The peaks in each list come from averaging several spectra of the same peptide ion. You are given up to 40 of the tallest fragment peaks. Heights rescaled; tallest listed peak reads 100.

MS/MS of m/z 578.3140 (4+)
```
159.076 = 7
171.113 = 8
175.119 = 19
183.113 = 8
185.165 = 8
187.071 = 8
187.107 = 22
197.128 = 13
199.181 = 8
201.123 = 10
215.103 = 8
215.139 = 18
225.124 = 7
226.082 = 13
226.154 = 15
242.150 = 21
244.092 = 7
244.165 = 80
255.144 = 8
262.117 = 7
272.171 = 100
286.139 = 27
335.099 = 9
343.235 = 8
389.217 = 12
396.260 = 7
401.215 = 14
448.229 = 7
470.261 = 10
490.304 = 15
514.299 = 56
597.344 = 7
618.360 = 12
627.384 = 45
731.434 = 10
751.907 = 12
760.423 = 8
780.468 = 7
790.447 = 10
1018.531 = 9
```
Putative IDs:
1. ADVLAKPAVEAVENGDIQFVPK, 0.90
Intensity explained: 30%
Bonds covered: 7 of 21
Source protein: Valine--tRNA ligase (valS, P07118)
Location: 386-407
Organism: Escherichia coli
Order not shown by the fragments: A1-D2, L4-A5, K6-I17, P21-K22
Assignments: 159.076 (a2); 187.071 (b2); 226.154 (y2-H2O); 244.165 (y2); 286.139 (b3); 343.235 (y3); 389.217 (internal-IQF); 396.260 (internal-KPAV); 470.261 (b5); 490.304 (y4); 618.360 (y5)

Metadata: The sample was prepared from Escherichia coli. MS2 fragmentation method: HCD.